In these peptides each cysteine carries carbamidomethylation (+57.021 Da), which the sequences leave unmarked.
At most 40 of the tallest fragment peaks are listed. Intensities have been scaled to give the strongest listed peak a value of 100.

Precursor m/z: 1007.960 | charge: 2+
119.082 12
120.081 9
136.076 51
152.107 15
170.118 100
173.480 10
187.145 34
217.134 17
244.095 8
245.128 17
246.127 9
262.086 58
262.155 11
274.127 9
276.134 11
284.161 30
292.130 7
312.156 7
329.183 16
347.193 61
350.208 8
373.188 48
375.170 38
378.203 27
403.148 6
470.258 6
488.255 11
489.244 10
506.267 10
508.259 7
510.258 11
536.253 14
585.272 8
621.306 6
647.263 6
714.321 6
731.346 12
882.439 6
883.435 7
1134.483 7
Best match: TCLLNETGDEPFQYK(hib)N (40%); or another sequence or form (60%)
Fragment assignments: 347.193 is y2, 510.258 is y3, 882.439 is y6, 262.086 is b2, 375.170 is b3, 488.255 is b4, 731.346 is b6, 329.183 is y2-H2O, 585.272 is b5-NH3, 714.321 is b6-NH3, 373.188 is int PFQ, 403.148 is int ETGD, 536.253 is int PFQY, 120.081 is immonium F, 136.076 is immonium Y, 883.435 is y6 isotope

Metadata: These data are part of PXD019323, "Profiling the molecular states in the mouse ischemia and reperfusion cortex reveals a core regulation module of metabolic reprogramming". The sample was obtained from Mus musculus. Proteins were proteolysed with trypsin. Acquisition: HCD on Q Exactive Plus.